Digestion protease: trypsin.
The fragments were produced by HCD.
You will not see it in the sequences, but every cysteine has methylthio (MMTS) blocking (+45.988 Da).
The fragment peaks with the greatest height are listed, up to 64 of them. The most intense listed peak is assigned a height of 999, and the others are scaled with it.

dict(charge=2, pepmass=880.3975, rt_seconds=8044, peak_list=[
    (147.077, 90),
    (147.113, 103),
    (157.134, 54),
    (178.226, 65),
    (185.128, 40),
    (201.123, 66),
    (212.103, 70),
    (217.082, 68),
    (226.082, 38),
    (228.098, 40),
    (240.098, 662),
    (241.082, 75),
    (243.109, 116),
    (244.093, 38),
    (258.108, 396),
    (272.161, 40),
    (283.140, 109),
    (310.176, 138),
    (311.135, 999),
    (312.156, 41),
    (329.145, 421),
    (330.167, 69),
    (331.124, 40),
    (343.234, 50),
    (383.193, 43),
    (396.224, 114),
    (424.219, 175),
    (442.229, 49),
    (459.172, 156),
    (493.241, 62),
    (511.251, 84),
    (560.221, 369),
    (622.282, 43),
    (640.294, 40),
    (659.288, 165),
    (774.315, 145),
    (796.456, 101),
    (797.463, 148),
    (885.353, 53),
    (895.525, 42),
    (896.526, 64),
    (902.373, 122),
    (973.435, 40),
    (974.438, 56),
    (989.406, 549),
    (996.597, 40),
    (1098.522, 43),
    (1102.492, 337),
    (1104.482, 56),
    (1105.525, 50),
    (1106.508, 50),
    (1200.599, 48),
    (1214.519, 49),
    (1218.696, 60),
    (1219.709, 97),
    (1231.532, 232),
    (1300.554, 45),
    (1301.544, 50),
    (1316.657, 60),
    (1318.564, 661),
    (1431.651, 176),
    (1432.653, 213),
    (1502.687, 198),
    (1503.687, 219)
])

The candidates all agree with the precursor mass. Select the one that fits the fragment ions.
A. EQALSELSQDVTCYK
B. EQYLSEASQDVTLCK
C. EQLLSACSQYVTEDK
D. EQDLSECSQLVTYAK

Option A.

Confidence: 0.99
Marked peaks: 147.11 is y1; 310.18 is y2; 459.17 is y3; 560.22 is y4; 659.29 is y5; 774.32 is y6; 902.37 is y7; 989.41 is y8; 1102.49 is y9; 1231.53 is y10; 1318.56 is y11; 1431.65 is y12; 1502.69 is y13; 258.11 is b2; 329.15 is b3; 442.23 is b4; 885.35 is y7-NH3; 1300.55 is y11-H2O; 1301.54 is y11-NH3; 240.10 is b2-H2O; 241.08 is b2-NH3; 311.14 is b3-H2O; 424.22 is b4-H2O; 511.25 is b5-H2O; 640.29 is b6-H2O; 157.13 is internal AL-CO; 185.13 is internal AL; 201.12 is internal LS; 217.08 is internal SE; 244.09 is internal QD; 272.16 is internal ALS; 312.16 is internal LSE-H2O; 330.17 is internal LSE; 331.12 is internal SQD; 1432.65 is y12 13C; 1503.69 is y13 13C